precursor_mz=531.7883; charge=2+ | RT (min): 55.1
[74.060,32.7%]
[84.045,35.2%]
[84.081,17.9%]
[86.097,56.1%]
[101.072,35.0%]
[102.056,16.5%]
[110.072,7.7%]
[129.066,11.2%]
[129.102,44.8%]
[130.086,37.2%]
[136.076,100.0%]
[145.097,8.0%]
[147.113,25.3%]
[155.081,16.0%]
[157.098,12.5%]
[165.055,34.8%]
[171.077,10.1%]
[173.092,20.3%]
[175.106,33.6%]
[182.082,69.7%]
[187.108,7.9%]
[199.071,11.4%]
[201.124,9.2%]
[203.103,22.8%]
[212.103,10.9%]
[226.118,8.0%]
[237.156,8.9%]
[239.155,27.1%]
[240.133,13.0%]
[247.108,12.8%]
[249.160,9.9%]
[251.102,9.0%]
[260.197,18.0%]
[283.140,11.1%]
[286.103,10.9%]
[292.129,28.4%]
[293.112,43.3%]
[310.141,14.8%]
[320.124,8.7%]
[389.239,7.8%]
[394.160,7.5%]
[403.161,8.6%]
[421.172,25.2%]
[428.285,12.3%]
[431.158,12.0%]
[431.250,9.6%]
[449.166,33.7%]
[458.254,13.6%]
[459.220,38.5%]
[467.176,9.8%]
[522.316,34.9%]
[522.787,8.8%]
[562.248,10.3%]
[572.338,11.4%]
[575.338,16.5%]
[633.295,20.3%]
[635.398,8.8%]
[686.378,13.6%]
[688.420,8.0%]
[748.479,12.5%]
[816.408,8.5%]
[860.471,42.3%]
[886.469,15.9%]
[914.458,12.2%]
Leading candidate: TTGDISVEKL
ID confidence: 99%
Modified residues: none
Precursor error: +1.5 ppm
Explained intensity: 24%
Backbone bonds with an ion: 5 of 9
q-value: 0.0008
Protein: Serine/threonine-protein kinase N1 (PKN1, Q16512)
Species: Homo sapiens
Measured neutral mass: 1061.562 Da
Order not fixed by the main ion series: G3-D4, S6-V7, K9-L10
Peak identities: 260.197 -> y2 | 389.239 -> y3 | 575.338 -> y5 | 688.420 -> y6 | 860.471 -> y8 | 203.103 -> b2 | 74.060 -> a1 | 175.106 -> a2 | 522.787 -> parent-H2O^2 | 84.045 -> Imm-E-H2O | 84.081 -> Imm-K-NH3 | 86.097 -> Imm-L/I | 102.056 -> Imm-E

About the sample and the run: Sample from Homo sapiens. Recorded for this sample: extract: MHC class I immunoprecipitated peptides. Enzyme field: none; sample not digested. Acquisition instrument: orbitrap.